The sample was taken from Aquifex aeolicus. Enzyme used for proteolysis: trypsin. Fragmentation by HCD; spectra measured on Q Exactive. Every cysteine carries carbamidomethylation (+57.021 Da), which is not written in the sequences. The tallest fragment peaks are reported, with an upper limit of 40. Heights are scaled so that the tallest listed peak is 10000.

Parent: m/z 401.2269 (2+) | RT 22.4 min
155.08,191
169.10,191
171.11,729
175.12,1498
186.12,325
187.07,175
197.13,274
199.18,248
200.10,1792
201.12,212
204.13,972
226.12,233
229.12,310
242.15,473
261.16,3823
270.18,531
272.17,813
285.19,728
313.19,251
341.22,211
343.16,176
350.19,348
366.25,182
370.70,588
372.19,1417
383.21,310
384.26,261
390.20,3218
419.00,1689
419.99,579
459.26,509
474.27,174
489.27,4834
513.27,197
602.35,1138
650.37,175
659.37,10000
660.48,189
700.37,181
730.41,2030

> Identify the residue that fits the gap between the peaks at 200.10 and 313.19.
Taking the difference yields 113.09, in agreement with leucine or isoleucine (L/I), residue mass 113.08.

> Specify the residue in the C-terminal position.
Lysine [K].

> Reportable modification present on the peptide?
No, none.

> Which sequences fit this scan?
AAGLVEGGK, probability 0.99

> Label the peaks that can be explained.
* 659.37 = y7
* 489.27 = y5
* 261.16 = y3
* 390.20 = y4
* 730.41 = y8
* 200.10 = b3
* 372.19 = y4-H2O
* 602.35 = y6
* 204.13 = y2
* 171.11 = GL internal
* 285.19 = a4
* 270.18 = GLV internal
* 242.15 = AGL internal
* 186.12 = y2-H2O
* 229.12 = VE internal
* 313.19 = b4
* 201.12 = VE-CO internal
* 341.22 = AGLV internal
* 343.16 = VEGG internal
* 187.07 = EG internal

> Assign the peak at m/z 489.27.
The ion observed at m/z 489.27 is y5. It represents the last 5 residues (VEGGK), charge 1+.

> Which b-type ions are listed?
b3 and b4.

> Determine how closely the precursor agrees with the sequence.
That is an error of 0.0 ppm, since the calculated m/z is 401.2269.

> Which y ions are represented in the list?
y2, y3, y4, y5, y6, y7 and y8.